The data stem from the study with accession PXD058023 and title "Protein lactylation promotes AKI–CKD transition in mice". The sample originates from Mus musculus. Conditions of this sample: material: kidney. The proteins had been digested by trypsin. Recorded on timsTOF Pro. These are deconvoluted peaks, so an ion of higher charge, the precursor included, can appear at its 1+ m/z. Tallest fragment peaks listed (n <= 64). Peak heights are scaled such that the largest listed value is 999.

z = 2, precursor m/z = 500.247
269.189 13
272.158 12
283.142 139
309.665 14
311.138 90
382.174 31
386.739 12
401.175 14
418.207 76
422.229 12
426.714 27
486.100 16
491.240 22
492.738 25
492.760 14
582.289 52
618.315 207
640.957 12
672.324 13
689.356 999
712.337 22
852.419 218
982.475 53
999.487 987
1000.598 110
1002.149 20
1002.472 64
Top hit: FYAK[+72.0211]ENR (75%)
Neutral mass: 998.479 Da
What each peak is:
internal AK[+72.0211]	272.158
a2	283.142
y4²⁺	309.665
b2	311.138
b3	382.174
y3-NH3	401.175
y3	418.207
y6²⁺	426.714
precursor-H2O²⁺	491.240
b4	582.289
y4	618.315
y5-NH3	672.324
y5	689.356
y6	852.419
precursor	999.487